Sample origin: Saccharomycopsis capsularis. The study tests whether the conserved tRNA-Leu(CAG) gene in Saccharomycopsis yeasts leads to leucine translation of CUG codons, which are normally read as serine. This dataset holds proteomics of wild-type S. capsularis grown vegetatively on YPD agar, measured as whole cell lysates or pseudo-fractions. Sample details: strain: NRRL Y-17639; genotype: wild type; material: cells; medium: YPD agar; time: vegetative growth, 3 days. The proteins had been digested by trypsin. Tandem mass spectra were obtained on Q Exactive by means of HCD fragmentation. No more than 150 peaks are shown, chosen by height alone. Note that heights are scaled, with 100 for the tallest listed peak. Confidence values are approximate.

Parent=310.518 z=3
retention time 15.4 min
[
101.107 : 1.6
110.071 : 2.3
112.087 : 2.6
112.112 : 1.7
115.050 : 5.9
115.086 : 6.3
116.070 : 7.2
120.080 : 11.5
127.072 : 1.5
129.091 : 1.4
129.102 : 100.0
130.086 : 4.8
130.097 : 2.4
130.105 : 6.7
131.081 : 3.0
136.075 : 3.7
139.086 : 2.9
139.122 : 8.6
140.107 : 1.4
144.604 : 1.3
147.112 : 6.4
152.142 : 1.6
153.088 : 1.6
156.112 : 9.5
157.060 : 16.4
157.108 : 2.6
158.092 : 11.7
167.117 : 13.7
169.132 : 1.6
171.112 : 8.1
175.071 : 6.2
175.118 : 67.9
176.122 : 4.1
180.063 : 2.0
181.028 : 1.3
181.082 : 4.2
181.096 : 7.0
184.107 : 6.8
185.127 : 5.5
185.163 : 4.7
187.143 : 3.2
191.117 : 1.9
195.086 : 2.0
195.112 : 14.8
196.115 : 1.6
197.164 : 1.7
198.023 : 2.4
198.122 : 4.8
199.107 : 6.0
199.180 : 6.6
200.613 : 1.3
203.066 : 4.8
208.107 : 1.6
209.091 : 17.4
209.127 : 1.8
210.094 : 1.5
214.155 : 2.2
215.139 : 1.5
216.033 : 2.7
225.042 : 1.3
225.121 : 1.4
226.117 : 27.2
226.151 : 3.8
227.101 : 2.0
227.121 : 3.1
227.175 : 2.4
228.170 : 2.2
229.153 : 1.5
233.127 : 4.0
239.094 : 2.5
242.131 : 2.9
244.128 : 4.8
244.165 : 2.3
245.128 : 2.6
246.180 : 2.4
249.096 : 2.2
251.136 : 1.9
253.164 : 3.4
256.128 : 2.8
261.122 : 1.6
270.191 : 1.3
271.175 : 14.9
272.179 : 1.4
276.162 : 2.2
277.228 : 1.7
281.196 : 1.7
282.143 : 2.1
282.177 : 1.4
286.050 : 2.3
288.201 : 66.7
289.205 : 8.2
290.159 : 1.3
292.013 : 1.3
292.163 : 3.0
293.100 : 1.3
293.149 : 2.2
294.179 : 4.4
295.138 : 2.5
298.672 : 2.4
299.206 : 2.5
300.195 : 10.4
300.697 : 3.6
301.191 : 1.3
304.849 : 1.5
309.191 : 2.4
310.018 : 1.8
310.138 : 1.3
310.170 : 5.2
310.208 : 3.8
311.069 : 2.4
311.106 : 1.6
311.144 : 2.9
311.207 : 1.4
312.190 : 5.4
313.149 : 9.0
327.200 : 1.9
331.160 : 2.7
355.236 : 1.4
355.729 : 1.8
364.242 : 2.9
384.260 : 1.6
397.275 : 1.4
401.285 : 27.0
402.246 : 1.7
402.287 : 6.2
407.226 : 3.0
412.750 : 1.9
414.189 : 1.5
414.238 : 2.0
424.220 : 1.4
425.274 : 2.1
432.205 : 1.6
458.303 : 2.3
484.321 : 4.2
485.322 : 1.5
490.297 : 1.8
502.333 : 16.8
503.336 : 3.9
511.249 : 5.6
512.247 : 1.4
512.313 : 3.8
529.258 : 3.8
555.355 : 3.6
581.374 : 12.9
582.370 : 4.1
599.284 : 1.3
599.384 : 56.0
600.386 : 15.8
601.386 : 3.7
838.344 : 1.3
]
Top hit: SDKPTLIR
Match confidence: high, 99%
Elemental formula: C40H72N12O13; Theoretical neutral mass: 928.5342 Da; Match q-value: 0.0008; From protein: Transketolase (DASC09_018820, A0AAV5QIC9); Observed mass: 928.532 Da
Marked peaks: 175.118 y1, 288.201 y2, 144.604 y2^2+, 401.285 y3, 502.333 y4, 599.384 y5, 300.195 y5^2+, 364.242 y6^2+, 203.066 b2, 331.160 b3, 529.258 b5, 157.108 y1-18, 158.092 y1-17, 270.191 y2-18, 271.175 y2-17, 384.260 y3-17, 484.321 y4-18, 581.374 y5-18, 355.236 y6-18^2+, 355.729 y6-17^2+, 412.750 y7-18^2+, 313.149 b3-18, 511.249 b5-18, 256.128 b5-18^2+, 175.071 a2, 171.112 int. PT-28, 181.096 int. PT-18, 187.143 int. TL-28, 199.107 int. PT, 199.180 int. LI-28, 215.139 int. TL, 227.175 int. LI, 244.128 int. DK, 294.179 int. PTL-18, 309.191 int. KPT-18, 312.190 int. PTL, 327.200 int. KPT, 425.274 int. PTLI, 101.107 K immonium, 112.087 R-17 immonium, 176.122 y1 isotope, 272.179 y2-17 isotope, 289.205 y2 isotope, 300.697 y5^2+ isotope, 402.287 y3 isotope, 485.322 y4-18 isotope, 503.336 y4 isotope, 600.386 y5 isotope, 601.386 y5 2nd isotope